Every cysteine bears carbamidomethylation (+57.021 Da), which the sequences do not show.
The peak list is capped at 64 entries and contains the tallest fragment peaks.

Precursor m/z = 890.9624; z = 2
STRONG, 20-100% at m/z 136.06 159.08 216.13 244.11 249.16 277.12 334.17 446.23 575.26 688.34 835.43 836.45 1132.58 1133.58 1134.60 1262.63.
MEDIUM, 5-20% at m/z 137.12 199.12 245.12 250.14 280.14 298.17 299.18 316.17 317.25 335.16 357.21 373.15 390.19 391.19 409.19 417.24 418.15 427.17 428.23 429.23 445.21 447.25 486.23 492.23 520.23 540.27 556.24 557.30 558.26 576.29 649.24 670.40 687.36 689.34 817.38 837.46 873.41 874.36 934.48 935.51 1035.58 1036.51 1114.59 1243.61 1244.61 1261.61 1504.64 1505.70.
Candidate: YLGWEPTVFLEEGLK
Estimated probability: 99%
Monoisotopic mass: 1779.9083 Da
Error: +1.1 ppm
Intensity explained: 66%
Backbone bonds with an ion: 11 of 14
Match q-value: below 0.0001
Protein match: UDP-glucuronate decarboxylase (Tery_2478, Q111Y7)
Residues: 1049-1063
Measured neutral mass: 1779.910 Da
Explained peaks:
mz,ion
317.25,y3
446.23,y4
575.26,y5
688.34,y6
835.43,y7
418.15,y7 2+
934.48,y8
1035.58,y9
1132.58,y10
1261.61,y11
277.12,b2
334.17,b3
520.23,b4
649.24,b5
428.23,y4-H2O
558.26,y5-NH3
670.40,y6-H2O
817.38,y7-H2O
409.19,y7-H2O 2+
1114.59,y10-H2O
1243.61,y11-H2O
1244.61,y11-NH3
316.17,b3-H2O
249.16,a2
492.23,a4
1504.64,y13 or b13-NH3
159.08,imm(W)
447.25,y4 M+1
576.29,y5 M+1
689.34,y6 M+1
836.45,y7 M+1
935.51,y8 M+1
1133.58,y10 M+1

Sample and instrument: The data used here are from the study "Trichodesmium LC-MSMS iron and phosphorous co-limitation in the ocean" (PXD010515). Derived from Trichodesmium erythraeum IMS101. Conditions of this sample: strain: IMS101. Enzyme: trypsin. Measured on Orbitrap Fusion. MS2 resolution: low (0.5 m/z tolerance).